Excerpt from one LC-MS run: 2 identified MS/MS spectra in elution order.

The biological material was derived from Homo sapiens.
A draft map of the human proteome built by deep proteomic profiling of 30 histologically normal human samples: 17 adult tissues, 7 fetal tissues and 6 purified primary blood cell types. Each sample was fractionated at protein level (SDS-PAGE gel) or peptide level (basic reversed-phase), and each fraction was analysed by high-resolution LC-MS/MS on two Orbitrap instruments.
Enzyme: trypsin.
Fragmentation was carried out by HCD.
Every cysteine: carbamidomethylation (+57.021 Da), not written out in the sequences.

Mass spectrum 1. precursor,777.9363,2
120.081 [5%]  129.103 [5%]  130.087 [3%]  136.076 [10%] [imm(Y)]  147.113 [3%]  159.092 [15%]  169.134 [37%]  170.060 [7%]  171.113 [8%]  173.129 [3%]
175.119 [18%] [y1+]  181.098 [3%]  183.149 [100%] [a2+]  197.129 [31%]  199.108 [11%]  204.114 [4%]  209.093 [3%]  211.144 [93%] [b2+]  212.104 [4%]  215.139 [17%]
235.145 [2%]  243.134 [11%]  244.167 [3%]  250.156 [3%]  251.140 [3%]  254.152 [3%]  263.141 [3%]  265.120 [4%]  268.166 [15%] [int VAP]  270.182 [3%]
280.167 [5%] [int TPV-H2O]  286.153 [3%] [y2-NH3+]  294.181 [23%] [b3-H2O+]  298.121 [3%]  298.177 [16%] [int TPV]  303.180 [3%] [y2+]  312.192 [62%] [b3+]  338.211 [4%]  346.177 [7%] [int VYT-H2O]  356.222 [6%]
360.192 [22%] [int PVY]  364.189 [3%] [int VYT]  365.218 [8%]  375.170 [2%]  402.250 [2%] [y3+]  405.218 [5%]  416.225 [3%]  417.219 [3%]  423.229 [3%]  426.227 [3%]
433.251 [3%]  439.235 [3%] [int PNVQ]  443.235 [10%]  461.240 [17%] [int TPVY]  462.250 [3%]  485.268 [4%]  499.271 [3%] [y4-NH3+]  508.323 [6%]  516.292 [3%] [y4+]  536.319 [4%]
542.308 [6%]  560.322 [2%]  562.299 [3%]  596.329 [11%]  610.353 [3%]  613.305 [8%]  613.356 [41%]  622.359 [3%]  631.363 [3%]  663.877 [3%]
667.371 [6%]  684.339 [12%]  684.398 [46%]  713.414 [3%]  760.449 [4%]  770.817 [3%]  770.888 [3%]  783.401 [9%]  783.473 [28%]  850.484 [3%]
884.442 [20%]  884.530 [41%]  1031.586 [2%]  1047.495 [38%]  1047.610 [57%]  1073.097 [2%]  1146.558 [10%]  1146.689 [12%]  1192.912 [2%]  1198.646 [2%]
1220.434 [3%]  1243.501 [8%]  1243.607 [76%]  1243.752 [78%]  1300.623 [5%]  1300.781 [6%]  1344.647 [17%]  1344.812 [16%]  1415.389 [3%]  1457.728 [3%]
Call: PITPVYTVAPNVQR
Chance of being right: 90%
Could also be: none found
Formula: C71H115N19O20
Residues whose order the peaks leave open: P1-I2, P4-P10

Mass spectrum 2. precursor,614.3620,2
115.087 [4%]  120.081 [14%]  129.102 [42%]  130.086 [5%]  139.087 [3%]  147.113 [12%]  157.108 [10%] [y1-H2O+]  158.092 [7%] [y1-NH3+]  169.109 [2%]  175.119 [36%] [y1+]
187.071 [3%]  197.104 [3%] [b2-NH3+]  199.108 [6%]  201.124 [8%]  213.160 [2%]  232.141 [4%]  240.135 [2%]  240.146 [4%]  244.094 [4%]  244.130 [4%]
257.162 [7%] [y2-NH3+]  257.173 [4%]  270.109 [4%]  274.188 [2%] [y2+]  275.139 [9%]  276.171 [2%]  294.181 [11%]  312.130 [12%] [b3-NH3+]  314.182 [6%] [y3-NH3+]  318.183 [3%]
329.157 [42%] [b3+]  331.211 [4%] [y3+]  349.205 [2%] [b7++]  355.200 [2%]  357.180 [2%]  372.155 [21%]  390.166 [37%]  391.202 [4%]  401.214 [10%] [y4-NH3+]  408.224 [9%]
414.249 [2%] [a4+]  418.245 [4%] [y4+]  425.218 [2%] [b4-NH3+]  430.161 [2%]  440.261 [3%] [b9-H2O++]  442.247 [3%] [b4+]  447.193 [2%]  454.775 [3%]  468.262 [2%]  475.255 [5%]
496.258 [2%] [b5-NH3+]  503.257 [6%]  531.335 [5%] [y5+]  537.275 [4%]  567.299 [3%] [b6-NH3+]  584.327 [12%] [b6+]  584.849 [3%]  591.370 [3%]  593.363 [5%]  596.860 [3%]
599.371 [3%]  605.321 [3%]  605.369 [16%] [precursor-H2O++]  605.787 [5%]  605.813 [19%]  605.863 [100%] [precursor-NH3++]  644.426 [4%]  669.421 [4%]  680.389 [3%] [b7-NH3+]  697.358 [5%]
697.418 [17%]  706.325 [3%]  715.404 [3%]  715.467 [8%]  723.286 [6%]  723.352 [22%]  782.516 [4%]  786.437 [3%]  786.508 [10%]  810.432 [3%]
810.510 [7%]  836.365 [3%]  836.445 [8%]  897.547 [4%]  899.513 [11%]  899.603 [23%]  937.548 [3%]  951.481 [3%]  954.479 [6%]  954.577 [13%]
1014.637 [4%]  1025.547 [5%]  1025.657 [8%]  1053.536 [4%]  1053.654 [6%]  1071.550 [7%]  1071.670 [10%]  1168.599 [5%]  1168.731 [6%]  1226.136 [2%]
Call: RGDLAALLSGVR
Chance of being right: 99%
Could also be: none found
Formula: C52H94N18O16
Residues whose order the peaks leave open: R1-D3